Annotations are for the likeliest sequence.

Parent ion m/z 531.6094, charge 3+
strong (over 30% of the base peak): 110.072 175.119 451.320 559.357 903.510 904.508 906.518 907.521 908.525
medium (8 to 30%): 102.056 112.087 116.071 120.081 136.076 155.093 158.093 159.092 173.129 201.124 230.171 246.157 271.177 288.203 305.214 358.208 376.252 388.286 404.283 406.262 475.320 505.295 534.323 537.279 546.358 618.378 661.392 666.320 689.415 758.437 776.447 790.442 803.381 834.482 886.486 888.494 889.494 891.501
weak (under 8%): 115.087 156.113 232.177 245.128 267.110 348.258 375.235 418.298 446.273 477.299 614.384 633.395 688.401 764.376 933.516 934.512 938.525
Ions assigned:
175.119 → y1 +R
537.279 → y4 +QFS
666.320 → y5 +E
803.381 → y6 +H
404.283 → b1 +[+304.2071]-V
475.320 → b2 +A
790.442 → b4 +WE
158.093 → y1-NH3
245.128 → y2-NH3
102.056 → imm(E)
110.072 → imm(H)
112.087 → imm(R-NH3)
120.081 → imm(F)
159.092 → imm(W)
305.214 → intact tag
ID: [+304.2071]-VAWEHEQFSR
Estimated probability: 99%
Could also be: n/a
Mods: a TMTpro tag on the N-terminus
Elemental formula: C66[13C]7H106N18[15N]2O20
Calculated mass: 1591.8068 Da
Intensity explained: 29%
Cleavages seen: 6 of 9
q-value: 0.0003

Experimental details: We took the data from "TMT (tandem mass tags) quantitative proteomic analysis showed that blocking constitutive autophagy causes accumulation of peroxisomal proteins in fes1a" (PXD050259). The analysed material came from Arabidopsis thaliana. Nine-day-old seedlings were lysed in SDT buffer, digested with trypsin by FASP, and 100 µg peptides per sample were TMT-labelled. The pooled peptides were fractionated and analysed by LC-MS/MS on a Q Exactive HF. Sample conditions: material: seedlings; medium: MS solid medium. Proteins were subjected to digestion with trypsin. Run on Q Exactive HF, fragmented with HCD.